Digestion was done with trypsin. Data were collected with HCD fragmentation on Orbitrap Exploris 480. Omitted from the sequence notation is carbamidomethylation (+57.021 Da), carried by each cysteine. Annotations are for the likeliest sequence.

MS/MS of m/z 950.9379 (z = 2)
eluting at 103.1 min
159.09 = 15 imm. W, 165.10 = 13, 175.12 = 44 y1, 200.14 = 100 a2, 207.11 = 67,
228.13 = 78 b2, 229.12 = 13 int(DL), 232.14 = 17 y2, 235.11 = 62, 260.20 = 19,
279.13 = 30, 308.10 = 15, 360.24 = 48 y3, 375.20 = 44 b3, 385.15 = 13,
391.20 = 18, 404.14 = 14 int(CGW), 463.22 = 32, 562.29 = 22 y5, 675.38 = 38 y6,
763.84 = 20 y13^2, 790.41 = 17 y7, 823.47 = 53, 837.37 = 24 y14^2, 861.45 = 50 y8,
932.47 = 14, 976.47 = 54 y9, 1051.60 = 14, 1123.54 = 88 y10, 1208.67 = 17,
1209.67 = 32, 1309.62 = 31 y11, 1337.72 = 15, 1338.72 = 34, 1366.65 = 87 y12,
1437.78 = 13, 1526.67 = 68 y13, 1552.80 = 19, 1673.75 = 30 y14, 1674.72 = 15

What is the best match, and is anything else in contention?
NLFCGWFDADLSDKGR
ID confidence: 0.99
Other contenders: none found

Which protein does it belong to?
Phosphoglycerate mutase (PGLYM, Q3S2I9), residues 21 to 36.

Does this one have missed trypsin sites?
1 missed: after K14.